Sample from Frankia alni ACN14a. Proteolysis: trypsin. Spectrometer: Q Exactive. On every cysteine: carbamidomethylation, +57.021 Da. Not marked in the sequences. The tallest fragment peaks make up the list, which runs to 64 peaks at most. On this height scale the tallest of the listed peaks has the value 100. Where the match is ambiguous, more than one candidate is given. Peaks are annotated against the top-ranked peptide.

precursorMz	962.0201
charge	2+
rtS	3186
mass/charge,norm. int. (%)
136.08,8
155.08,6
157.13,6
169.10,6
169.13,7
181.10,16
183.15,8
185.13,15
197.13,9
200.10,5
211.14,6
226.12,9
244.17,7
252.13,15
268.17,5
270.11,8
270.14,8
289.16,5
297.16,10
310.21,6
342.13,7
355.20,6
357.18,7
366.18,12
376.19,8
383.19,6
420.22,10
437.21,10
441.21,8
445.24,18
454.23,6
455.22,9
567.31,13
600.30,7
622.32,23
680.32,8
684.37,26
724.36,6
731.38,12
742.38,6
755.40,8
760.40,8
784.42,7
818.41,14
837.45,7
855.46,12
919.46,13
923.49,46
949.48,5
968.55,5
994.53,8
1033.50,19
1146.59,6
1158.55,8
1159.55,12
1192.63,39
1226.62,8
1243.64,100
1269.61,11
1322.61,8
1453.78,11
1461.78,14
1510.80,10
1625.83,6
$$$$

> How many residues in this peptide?
Its length is 20 residues.

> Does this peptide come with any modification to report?
No modifications to list.

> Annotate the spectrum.
* 155.08 = int(GP)
* 157.13 = a2
* 183.15 = int(PL-CO)
* 185.13 = b2
* 211.14 = int(PL)
* 268.17 = int(GPL)
* 270.11 = int(DGP)
* 289.16 = y3
* 357.18 = int(ALDG)
* 376.19 = y4
* 383.19 = int(LDGP)
* 567.31 = b6
* 622.32 = y13²⁺
* 731.38 = y8
* 818.41 = y9
* 919.46 = y10
* 1033.50 = y11
* 1146.59 = y12
* 1226.62 = y13-NH3
* 1243.64 = y13
* 1453.78 = y15
* 1510.80 = y16
* 1625.83 = y17

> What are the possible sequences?
IALDGPLPLNTSGGQLSGGR 99%
Further peaks fit a co-eluting peptide: AQTDAILAALPAGASAPTAPTAPAAPSGGAAPK, 3+, precursor 961.85. Ions: b2 200.10, y2 244.17, b6 600.30, y8 684.37, y9 755.40, b8 784.42, b9 855.46, y11 923.49, b10 968.55, y12 994.53, y14 1192.63, y17 1461.78